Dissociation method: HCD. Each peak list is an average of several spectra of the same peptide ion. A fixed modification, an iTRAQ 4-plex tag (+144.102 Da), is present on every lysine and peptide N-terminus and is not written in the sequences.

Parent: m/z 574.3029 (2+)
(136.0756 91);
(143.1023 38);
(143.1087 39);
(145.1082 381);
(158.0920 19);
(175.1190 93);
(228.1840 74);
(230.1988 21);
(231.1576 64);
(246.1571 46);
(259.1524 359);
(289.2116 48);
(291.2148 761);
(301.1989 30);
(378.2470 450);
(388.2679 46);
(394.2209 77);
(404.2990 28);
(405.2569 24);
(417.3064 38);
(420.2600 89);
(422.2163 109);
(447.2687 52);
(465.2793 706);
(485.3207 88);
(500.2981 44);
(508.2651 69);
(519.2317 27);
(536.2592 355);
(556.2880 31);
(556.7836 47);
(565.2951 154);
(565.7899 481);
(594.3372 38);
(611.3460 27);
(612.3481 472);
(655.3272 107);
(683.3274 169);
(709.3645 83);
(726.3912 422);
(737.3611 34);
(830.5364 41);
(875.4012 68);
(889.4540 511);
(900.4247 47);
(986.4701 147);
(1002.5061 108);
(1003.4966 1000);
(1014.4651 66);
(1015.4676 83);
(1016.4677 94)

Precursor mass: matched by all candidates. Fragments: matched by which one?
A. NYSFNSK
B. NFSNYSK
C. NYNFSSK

Chosen: C (NYNFSSK). The b and y ion matches total 6 for A, 5 for B and 10 for C.

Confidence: 0.99
Interpreted peaks: 136.0756 (Y immonium), 145.1082 (tag ion), 231.1576 (a1), 259.1524 (b1), 291.2148 (y1), 378.2470 (y2), 394.2209 (a2), 422.2163 (b2), 447.2687 (y3-H2O), 465.2793 (y3), 508.2651 (a3), 519.2317 (b3-NH3), 536.2592 (b3), 565.2951 (p-H2O++), 565.7899 (p-NH3++), 594.3372 (y4-H2O), 612.3481 (y4), 655.3272 (a4), 683.3274 (b4), 709.3645 (y5-NH3), 726.3912 (y5), 889.4540 (y6)